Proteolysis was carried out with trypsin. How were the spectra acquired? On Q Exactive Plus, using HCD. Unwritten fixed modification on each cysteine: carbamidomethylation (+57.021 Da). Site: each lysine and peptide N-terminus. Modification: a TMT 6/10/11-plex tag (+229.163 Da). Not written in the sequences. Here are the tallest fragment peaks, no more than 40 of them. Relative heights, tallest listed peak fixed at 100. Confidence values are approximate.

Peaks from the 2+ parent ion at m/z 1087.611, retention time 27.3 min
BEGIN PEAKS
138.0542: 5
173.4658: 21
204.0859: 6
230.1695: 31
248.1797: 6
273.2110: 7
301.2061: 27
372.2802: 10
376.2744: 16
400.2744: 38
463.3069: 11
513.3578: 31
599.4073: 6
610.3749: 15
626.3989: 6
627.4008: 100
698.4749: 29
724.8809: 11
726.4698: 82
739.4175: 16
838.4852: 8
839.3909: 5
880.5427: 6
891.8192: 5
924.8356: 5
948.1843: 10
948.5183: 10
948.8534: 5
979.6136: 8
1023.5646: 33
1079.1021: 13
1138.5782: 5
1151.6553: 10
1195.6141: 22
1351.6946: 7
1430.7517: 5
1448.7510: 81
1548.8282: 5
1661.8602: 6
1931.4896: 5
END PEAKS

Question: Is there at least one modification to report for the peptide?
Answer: No, none to report.

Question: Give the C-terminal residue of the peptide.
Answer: K (lysine).

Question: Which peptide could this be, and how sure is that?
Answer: AVINVPGVGDGQVEFSK, very strong

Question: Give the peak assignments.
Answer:
230.1695	whole tag
273.2110	a(1)
301.2061	b(1)
372.2802	a(2)
376.2744	y(1)
400.2744	b(2)
463.3069	y(2)
513.3578	b(3)
599.4073	a(4)
610.3749	y(3)
627.4008	b(4)
698.4749	a(5)
724.8809	y(12)++
726.4698	b(5)
739.4175	y(4)
838.4852	y(5)
880.5427	b(7)
979.6136	b(8)
1023.5646	y(7)
1079.1021	p-NH3++
1151.6553	b(10)
1195.6141	y(9)
1351.6946	y(11)
1430.7517	y(12)-H2O
1448.7510	y(12)
1661.8602	y(14)

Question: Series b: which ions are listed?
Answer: b1, b2, b3, b4, b5, b7, b8 and b10.